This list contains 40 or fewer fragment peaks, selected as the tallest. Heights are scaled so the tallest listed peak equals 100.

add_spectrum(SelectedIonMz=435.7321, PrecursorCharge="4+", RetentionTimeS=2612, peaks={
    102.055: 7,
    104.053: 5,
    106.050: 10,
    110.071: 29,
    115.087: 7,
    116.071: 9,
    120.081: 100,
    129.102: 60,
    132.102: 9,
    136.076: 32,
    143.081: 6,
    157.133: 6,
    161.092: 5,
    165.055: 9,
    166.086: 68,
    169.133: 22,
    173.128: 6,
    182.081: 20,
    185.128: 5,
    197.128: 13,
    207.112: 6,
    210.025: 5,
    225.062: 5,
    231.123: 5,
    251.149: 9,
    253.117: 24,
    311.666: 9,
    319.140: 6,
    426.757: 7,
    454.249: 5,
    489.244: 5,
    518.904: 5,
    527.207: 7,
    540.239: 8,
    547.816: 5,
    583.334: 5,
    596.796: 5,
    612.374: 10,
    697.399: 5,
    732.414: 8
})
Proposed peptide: LKQHN(deam)SGPNSKPVVSF [toss-up]; LKQHNSGPN(deam)SKPVVSF [long shot]; LKQ(deam)HNSGPNSKPVVSF [long shot]
The doubt is over which residue is modified.
Organism: Homo sapiens; Neutral mass: 1738.899 Da
Ion assignments under the best match: 166.086 is y1+, 253.117 is y2+, 311.666 is b5++, 489.244 is b9++, 596.796 is b11++, 169.133 is int(PV-CO), 197.128 is int(PV), 110.071 is immonium H, 120.081 is immonium F

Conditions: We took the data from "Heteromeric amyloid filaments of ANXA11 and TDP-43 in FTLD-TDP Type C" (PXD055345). Origin (species): Homo sapiens. Sample details: material: prefrontal cortex, sarkosyl-insoluble filament extract; clinical group: FTLD-TDP type C; extract: sarkosyl-insoluble, chymotrypsin digest; fraction: 3. Digestion of the proteins employed chymotrypsin. Instrument = Q Exactive Plus; fragmentation = HCD.